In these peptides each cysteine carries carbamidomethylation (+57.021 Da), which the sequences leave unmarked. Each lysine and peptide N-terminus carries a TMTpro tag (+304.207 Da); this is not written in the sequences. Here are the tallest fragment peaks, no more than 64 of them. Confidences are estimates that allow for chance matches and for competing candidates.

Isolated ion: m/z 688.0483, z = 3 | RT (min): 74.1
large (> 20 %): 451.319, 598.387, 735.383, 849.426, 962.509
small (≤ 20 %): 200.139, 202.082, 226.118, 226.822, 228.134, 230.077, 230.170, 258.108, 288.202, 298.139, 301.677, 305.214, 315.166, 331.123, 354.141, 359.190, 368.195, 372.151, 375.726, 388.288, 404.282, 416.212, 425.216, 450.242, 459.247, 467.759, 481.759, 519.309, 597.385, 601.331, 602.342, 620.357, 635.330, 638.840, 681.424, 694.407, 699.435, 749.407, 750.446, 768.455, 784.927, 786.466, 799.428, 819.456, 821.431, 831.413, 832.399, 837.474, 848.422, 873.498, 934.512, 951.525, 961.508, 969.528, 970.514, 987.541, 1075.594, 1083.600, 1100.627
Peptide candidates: {"VDTDNILNSSTFK": "99%"}
PTMs: only the fixed ones; Chemical formula: C78[13C]14H150N18[15N]4O30; Monoisotopic mass: 2061.1239 Da; Error: -0.4 ppm; Share of listed intensity explained: 81%; Backbone bonds with an ion: 12 of 12; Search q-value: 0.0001; Observed mass: 2061.123 Da; Order not fixed by the main ion series: none
Assigned peaks:
- 451.319: y1 +K
- 598.387: y2 +F
- 699.435: y3 +T
- 786.466: y4 +S
- 873.498: y5 +S
- 987.541: y6 +N
- 1100.627: y7 +L
- 404.282: b1 +V
- 519.309: b2 +D
- 620.357: b3 +T
- 735.383: b4 +D
- 849.426: b5 +N
- 962.509: b6 +I
- 1075.594: b7 +L
- 681.424: y3-H2O
- 768.455: y4-H2O
- 969.528: y6-H2O
- 970.514: y6-NH3
- 1083.600: y7-NH3
- 602.342: b3-H2O
- 831.413: b5-H2O
- 832.399: b5-NH3
- 821.431: a5
- 934.512: a6
- 200.139: internal NI-CO
- 202.082: internal NS
- 228.134: internal NI
- 230.077: internal DN
- 315.166: internal LNS
- 331.123: internal TDN
- 305.214: tag ion

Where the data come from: Proteolysis was carried out with trypsin. Instrument of acquisition: Orbitrap Fusion Lumos.